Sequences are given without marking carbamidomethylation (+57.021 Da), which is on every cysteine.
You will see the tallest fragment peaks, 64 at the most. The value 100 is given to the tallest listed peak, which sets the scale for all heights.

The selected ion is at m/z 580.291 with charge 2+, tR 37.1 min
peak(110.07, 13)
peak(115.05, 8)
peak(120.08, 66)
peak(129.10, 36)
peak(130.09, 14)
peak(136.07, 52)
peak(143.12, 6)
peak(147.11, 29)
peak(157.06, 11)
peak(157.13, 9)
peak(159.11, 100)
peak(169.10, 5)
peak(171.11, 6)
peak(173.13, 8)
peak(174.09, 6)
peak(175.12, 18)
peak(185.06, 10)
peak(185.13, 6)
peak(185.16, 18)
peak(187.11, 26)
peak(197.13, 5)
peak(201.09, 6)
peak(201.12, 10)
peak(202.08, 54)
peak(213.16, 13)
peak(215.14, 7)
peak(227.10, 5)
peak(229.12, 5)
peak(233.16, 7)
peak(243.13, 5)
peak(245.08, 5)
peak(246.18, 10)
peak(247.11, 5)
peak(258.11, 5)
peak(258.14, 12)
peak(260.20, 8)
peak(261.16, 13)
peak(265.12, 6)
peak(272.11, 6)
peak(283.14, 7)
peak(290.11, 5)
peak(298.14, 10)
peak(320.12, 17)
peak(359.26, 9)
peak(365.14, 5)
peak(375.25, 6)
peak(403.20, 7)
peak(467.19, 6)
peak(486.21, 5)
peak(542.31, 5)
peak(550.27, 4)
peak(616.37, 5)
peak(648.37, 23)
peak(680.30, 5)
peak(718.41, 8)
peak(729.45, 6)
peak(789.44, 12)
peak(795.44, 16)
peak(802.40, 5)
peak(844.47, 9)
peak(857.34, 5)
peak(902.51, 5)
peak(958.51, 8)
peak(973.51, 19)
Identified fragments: 120.08 = Imm-F, 129.10 = y1-H2O, 130.09 = y1-NH3, 136.07 = Imm-Y, 147.11 = y1, 174.09 = a2, 185.06 = b2-NH3, 202.08 = b2, 246.18 = y2, 272.11 = int(GTM-H2O), 290.11 = int(GTM), 359.26 = y3, 365.14 = b3, 403.20 = int(GTML), 648.37 = y6, 795.44 = y7, 958.51 = y8
Suggested sequence: SNYFGTMLVK (confidence 90%)
Mods: none
Share of listed intensity explained: 42%
Bonds covered: 6 of 9
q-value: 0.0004
Stretches of unproven order: S1-N2, G5-M7

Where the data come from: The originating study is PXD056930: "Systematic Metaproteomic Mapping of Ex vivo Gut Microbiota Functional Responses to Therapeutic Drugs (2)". The sample: organism: human gut metagenome; material: feces (ex vivo cultured gut microbiota). Protein digestion was performed with trypsin. The instrument in this experiment was Orbitrap Exploris 480; ions were fragmented by HCD.